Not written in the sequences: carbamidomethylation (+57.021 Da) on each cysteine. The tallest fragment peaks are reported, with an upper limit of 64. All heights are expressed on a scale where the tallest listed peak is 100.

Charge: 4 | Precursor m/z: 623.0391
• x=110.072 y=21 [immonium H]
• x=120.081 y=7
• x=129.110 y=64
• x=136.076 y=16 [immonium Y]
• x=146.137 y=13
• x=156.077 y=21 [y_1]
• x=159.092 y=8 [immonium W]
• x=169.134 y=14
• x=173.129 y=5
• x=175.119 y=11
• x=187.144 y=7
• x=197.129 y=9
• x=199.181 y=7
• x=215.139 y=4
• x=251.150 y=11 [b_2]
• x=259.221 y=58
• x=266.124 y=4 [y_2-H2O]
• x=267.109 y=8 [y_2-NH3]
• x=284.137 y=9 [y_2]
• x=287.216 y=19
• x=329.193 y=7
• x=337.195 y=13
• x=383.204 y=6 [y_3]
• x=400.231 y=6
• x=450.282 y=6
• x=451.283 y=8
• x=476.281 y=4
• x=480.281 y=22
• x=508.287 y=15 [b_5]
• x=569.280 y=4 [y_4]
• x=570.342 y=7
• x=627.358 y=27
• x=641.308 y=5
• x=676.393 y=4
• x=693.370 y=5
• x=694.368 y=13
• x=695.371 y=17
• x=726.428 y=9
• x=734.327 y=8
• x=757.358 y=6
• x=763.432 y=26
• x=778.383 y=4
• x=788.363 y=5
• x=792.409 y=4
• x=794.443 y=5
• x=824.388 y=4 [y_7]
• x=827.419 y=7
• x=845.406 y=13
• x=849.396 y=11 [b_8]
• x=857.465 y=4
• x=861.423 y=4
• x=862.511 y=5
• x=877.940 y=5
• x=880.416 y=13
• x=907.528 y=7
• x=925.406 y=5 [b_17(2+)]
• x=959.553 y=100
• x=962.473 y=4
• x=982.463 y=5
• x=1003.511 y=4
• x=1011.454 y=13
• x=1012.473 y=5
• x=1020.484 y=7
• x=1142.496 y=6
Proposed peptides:
1. LHSLGPEDEGVYHCAPSAWVQH, probability 90%
Formula: C110H157N31O34S; Mass error: +1.7 ppm; Matched intensity: 18%; Bonds covered: 9 of 21; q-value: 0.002; Species: Homo sapiens; Measured neutral mass: 2488.127 Da; Termini: one end was not made by the enzyme; Stretches of unproven order: L1-H2, S3-G5, P6-D8, E9-A15, P16-S17

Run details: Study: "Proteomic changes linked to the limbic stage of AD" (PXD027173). The sample analysed here came from Homo sapiens. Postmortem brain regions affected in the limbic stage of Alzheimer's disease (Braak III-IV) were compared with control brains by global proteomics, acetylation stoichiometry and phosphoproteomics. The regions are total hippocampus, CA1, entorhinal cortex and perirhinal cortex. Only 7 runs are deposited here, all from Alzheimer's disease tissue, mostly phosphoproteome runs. Recorded for this sample: material: brain tissue, entorhinal cortex; clinical group: Alzheimer's disease (Braak stage III-IV); extract: NAS-d3 chemical acetylation, unenriched peptides (global proteome and acetylome). Digest: trypsin. Measured on Q Exactive HF (HCD).